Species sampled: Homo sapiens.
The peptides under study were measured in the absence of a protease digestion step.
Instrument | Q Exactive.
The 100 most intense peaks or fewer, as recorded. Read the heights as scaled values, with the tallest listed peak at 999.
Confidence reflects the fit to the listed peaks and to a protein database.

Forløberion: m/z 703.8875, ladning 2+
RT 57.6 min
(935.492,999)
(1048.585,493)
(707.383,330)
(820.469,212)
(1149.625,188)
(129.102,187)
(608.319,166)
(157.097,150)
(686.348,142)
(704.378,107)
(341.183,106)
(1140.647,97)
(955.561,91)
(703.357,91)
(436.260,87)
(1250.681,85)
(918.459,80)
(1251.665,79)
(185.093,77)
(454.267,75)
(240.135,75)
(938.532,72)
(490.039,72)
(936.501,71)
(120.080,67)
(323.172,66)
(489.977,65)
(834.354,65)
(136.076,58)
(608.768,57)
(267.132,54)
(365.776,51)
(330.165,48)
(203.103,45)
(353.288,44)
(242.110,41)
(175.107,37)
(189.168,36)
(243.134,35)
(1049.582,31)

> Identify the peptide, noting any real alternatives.
GVTTLDIVRANTF
Chance of being right: 0.99

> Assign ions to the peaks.
120.080 [imm. F], 129.102 [a_2], 157.097 [b_2], 175.107 [internal TT-CO], 185.093 [internal TT-H2O], 203.103 [internal TT], 240.135 [b_3-H2O], 267.132 [y_2], 330.165 [internal TLD], 341.183 [b_4-H2O], 454.267 [b_5-H2O], 608.319 [y_5], 707.383 [y_6], 820.469 [y_7], 918.459 [y_8-NH3], 935.492 [y_8], 936.501 [y_8 isotope], 938.532 [b_9-NH3], 955.561 [b_9], 1048.585 [y_9], 1049.582 [y_9 isotope], 1140.647 [b_11], 1149.625 [y_10], 1250.681 [y_11]

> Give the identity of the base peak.
The peak at m/z 935.492 is the ion y_8, which here means the last 8 residues (DIVRANTF), charge 1+.